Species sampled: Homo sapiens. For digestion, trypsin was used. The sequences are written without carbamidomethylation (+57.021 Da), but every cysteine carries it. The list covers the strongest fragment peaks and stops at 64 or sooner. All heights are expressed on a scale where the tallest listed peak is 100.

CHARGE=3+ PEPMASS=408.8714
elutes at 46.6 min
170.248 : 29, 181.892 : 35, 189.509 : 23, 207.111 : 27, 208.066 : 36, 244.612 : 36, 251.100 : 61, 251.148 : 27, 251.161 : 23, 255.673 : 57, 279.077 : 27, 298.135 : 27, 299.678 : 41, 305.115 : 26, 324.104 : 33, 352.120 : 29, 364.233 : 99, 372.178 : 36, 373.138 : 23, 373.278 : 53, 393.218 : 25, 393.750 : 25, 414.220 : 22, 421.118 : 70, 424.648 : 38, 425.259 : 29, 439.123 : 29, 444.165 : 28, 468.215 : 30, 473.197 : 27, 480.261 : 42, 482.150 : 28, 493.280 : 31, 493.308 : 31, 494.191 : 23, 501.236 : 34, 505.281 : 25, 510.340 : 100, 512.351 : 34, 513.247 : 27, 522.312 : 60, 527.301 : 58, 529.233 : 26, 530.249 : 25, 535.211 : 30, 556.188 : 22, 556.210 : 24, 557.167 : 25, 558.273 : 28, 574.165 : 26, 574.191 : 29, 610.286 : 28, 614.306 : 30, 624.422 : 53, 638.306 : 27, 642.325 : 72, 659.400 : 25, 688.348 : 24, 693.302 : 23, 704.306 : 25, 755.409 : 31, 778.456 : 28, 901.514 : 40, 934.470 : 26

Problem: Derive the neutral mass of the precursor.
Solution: M = (m/z − 1.00728) × 3 = 1223.592 Da.

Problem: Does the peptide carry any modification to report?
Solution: No, there is none to report.

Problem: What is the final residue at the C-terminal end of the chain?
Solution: K (lysine).

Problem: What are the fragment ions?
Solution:
373.28  y3 +ILK
510.34  y4 +H
255.67  y4++
393.75  y6++ +YL
901.51  y7 +D
324.10  b2 +CY
439.12  b3 +D
493.31  y4-NH3
421.12  b3-H2O

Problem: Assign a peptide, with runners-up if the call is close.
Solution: CYDYLHILK
Confidence: probable, 85%